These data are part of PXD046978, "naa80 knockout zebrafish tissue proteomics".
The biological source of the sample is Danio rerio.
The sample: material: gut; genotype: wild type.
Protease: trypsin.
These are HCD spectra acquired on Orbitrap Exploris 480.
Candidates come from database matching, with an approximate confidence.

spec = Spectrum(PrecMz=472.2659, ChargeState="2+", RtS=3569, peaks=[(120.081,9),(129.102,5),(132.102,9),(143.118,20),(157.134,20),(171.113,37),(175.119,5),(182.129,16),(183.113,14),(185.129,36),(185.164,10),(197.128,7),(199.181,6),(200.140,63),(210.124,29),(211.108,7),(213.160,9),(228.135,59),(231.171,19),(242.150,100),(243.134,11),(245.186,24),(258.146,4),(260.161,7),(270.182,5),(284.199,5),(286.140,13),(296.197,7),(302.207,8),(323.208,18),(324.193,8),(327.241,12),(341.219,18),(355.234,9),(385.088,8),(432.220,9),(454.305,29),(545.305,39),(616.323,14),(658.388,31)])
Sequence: DGLILQER - 0.75 / anything else - 0.25
Measured neutral mass: 942.517 Da
What each peak is: 175.119 y1; 258.146 a3; 286.140 b3; 432.220 y3; 545.305 y4; 658.388 y5